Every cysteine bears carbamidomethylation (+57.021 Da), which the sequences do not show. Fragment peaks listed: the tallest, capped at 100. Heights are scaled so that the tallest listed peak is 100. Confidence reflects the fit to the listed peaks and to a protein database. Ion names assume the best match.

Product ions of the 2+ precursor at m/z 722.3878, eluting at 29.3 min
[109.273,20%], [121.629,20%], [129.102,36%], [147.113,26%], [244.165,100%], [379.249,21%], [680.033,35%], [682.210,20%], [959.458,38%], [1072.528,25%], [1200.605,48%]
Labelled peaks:
ion	m/z
y1-H2O+	129.102
y1+	147.113
y2+	244.165
b9+	959.458
b11+	1200.605
Hits:
#1 ARNFGIGQDIQPK (90%)
Elemental formula: C63H102N20O19
Precursor mass error: -1.4 ppm
Intensity explained: 64%
Bonds covered: 3 of 12
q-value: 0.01
Species: Aspergillus brasiliensis
Precursor neutral mass: 1442.761 Da

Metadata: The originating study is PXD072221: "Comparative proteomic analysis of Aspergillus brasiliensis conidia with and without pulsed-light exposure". Sample source (organism): Aspergillus brasiliensis CBS 101740. Experimental condition: strain: CBS 101740; material: conidia; treatment: pulsed light; dose: 1.24 J/cm2. The protease here was trypsin. The instrument used was Q Exactive HF.